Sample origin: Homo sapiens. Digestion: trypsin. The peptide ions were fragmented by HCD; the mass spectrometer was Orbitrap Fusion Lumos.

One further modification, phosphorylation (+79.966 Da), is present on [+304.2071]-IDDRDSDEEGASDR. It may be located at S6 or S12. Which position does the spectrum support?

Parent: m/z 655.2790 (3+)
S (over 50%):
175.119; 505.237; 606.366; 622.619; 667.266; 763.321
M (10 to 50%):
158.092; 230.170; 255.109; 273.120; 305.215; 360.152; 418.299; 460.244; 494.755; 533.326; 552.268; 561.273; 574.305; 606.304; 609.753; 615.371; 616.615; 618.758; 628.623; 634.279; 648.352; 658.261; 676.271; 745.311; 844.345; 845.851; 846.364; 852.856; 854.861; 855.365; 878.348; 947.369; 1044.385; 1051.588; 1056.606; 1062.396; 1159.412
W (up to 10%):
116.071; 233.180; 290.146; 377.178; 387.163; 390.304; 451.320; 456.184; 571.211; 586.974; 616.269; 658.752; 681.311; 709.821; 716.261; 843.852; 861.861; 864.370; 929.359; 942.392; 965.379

S6, not S12, is consistent with y5 at 505.237, y6 at 634.279 and y7 at 763.321. The position is S6, as in [+304.2071]-IDDRDS[+79.9663]DEEGASDR.

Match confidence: 99%
Ions assigned: 175.119: y1, 290.146: y2, 377.178: y3, 505.237: y5, 634.279: y6, 763.321: y7, 878.348: y8, 716.261: y12^2+, 418.299: b1, 533.326: b2, 648.352: b3, 460.244: b5^2+, 158.092: y1-NH3, 273.120: y2-NH3, 360.152: y3-NH3, 616.269: y6-H2O, 745.311: y7-H2O, 947.369: y9-H3PO4, 1062.396: y10-H3PO4, 609.753: y11-H3PO4^2+, 667.266: y12-H3PO4^2+, 494.755: b6-H3PO4^2+, 552.268: b7-H3PO4^2+, 681.311: b9-H3PO4^2+, 709.821: b10-H3PO4^2+, 846.364: b13-H3PO4^2+, 390.304: a1, 622.619: parent-H3PO4^3+, 387.163: int DDR, 305.215: cleaved tag